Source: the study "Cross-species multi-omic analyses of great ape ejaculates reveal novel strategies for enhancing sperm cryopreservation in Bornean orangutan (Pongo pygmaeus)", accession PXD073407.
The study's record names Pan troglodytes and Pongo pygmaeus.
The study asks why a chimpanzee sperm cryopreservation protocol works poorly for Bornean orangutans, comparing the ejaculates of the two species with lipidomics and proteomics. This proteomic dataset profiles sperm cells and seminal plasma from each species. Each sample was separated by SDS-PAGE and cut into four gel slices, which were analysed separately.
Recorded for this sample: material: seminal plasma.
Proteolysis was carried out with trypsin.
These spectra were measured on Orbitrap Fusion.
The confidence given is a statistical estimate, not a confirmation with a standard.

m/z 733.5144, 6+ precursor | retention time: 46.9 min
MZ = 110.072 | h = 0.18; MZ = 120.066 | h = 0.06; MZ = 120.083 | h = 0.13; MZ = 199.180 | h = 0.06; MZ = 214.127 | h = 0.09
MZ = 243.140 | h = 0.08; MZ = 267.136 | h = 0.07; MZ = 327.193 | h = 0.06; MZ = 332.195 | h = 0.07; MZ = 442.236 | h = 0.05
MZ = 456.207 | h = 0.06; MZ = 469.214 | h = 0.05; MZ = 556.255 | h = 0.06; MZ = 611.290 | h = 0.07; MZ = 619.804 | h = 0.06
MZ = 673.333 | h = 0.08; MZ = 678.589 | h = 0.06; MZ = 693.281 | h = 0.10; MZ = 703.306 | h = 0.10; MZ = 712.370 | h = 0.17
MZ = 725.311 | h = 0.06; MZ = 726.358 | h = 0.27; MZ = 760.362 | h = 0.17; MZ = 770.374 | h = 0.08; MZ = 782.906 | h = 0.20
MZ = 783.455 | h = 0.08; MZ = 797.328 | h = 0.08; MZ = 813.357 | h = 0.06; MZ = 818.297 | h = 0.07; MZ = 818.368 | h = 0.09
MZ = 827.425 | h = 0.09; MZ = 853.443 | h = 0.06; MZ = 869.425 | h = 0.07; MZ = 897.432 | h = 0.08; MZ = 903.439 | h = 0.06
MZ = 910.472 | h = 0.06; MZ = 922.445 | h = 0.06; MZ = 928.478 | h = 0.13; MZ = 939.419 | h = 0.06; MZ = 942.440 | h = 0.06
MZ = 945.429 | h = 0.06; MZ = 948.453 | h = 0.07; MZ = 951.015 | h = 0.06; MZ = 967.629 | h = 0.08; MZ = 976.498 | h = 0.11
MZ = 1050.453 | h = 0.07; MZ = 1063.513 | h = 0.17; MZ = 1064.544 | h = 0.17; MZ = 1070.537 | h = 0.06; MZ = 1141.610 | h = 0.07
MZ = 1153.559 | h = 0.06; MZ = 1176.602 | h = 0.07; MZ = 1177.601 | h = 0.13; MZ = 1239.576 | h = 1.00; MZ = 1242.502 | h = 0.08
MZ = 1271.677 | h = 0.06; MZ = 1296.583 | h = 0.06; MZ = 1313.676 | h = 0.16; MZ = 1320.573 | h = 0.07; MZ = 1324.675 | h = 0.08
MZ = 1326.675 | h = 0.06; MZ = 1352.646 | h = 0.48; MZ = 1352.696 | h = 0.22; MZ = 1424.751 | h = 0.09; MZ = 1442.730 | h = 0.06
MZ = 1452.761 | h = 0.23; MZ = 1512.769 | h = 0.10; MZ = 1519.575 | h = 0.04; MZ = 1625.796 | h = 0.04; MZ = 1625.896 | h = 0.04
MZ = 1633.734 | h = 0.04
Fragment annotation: 1239.576 (b12); 1352.646 (b13); 726.358 (b14(2+)); 782.906 (b15(2+)); 110.072 (imm. H); 712.370 (y12-H2O(2+)); 760.362 (b7); 1063.513 (y9); 1313.676 (y11); 120.083 (imm. F); 976.498 (y8); 1512.769 (y13); 214.127 (b2); 673.333 (b6); 1324.675 (a13); 897.432 (b8); 267.136 (y2); 611.290 (b12-H2O(2+)); 1176.602 (y10); 869.425 (a8); 120.066 (y1); 469.214 (b9-NH3(2+))
What it could be:
* GRHQHGSHGGLDIVIIEEEDDSDHHLAQHLSNDRNPLFT, 0.90
Mods: none
Chemical formula: C186H283N61O64
Error: -7.7 ppm
Backbone bonds with an ion: 15 of 38
Observed mass: 4395.043 Da